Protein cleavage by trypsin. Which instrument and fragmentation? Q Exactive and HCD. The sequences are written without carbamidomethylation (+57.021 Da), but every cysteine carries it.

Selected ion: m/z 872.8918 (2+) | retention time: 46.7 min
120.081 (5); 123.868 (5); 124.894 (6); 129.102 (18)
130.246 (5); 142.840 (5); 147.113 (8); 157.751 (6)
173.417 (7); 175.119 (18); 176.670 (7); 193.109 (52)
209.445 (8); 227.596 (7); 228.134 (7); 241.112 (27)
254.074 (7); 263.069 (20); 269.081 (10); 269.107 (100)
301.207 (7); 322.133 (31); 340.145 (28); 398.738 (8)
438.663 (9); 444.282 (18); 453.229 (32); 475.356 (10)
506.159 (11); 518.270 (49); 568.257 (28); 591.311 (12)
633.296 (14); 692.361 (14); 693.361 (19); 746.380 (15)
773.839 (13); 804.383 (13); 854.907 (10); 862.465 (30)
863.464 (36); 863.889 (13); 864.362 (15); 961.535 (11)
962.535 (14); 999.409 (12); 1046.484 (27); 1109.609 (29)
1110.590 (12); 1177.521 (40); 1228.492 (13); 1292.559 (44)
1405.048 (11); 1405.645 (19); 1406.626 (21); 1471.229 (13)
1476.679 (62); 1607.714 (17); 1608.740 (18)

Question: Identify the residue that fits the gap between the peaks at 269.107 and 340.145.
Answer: The interval measures 71.038 and matches alanine (A), residue mass 71.037.

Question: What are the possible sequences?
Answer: HMALDMGNEIDTQNR
Probability correct: 99%

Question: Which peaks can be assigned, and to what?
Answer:
175.12  y1
241.11  a2
269.11  b2
322.13  b3-H2O
340.15  b3
453.23  b4
518.27  y4
568.26  b5
633.30  y5
746.38  y6
863.89  p-H2O++
999.41  b9
1046.48  y9
1177.52  y10
1292.56  y11
1405.65  y12
1476.68  y13
1607.71  y14

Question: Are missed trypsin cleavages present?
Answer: Missed cleavages: none.

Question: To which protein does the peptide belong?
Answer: Synaptosomal-associated protein 25 (Snap25, P60879), residues 162 to 176.

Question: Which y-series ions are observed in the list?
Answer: y1, y4, y5, y6, y9, y10, y11, y12, y13 and y14.

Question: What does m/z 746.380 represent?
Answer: The ion observed at m/z 746.380 is y6. It represents the last 6 residues (IDTQNR), charge 1+.